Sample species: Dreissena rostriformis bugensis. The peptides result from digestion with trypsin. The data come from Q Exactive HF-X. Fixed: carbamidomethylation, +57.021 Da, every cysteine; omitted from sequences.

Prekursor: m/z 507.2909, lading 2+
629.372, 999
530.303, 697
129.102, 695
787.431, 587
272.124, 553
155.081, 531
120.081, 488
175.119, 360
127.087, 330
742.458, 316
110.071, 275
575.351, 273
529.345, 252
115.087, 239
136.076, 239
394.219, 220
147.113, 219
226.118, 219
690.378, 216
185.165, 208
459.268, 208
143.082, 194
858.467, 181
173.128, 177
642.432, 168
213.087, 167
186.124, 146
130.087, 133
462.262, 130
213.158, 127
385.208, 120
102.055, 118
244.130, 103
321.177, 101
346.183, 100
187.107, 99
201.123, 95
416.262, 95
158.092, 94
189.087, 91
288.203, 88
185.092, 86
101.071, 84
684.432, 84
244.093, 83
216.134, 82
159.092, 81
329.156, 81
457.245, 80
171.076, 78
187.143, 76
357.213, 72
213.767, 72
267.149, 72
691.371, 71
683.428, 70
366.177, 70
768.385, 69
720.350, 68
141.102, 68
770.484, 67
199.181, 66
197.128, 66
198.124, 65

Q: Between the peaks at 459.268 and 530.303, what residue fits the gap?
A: Taking the difference yields 71.035, in agreement with alanine (A), residue mass 71.037.

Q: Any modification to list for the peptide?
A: No.

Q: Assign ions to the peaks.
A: 175.119 y1 | 346.183 y3 | 459.268 y4 | 530.303 y5 | 629.372 y6 | 742.458 y7 | 272.124 b3 | 385.208 b4 | 158.092 y1-NH3 | 329.156 y3-NH3 | 244.130 a3 | 357.213 a4

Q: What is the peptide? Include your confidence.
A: GDVIVAINGR
Posterior probability: 0.99

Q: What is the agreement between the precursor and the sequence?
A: Since the calculated m/z is 507.2905, the error works out to +0.7 ppm.

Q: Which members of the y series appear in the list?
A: y1, y3, y4, y5, y6 and y7.

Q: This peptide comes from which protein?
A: PDZ domain-containing protein (DPMN_024123, A0A9D4RAH7, Dreissena polymorpha), residues 49 to 58.

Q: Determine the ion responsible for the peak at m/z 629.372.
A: m/z 629.372 is due to y6, that is, the last 6 residues (VAINGR), charge 1+.